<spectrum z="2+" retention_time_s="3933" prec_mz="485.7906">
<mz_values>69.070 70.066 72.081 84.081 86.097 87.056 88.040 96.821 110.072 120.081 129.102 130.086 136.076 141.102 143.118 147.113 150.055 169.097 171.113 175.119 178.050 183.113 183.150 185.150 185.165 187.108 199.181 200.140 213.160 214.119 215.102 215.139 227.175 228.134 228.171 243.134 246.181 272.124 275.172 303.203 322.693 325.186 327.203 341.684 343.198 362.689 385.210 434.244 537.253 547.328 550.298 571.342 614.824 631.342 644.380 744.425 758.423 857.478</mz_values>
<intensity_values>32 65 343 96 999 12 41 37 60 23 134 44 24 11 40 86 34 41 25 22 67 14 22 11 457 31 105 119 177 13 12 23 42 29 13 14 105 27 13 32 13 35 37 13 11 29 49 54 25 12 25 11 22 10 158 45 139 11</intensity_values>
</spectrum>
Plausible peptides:
1) IVNPIMGVK (very strong)
Elemental formula: C44H79N11O11S
Theoretical neutral mass: 969.5681 Da
Cleavages seen: 7 of 8
From protein: Argininosuccinate synthase (argG, Q8X9M0)
Species: Escherichia coli
Order not fixed by the main ion series: I1-V2
Peak labels: 86.10 -> immonium L/I, 185.17 -> a2, 72.08 -> immonium V, 213.16 -> b2, 644.38 -> y6, 758.42 -> y7, 129.10 -> y1-H2O, 246.18 -> y2, 84.08 -> immonium K-NH3, 147.11 -> y1, 70.07 -> immonium P, 434.24 -> y4, 130.09 -> y1-NH3, 327.20 -> b3, 325.19 -> NPI internal, 303.20 -> y3, 322.69 -> y6²⁺, 228.17 -> y2-H2O, 214.12 -> VN internal, 87.06 -> immonium N, 547.33 -> y5

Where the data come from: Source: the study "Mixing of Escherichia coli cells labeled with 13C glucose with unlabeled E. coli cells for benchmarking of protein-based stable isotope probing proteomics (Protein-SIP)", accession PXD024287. Derived from Escherichia coli. Sample details: strain: K-12; material: cell pellet; medium: M9 minimal medium with glucose. Digestion of the proteins employed trypsin. How were the spectra acquired? On Q Exactive Plus, using HCD.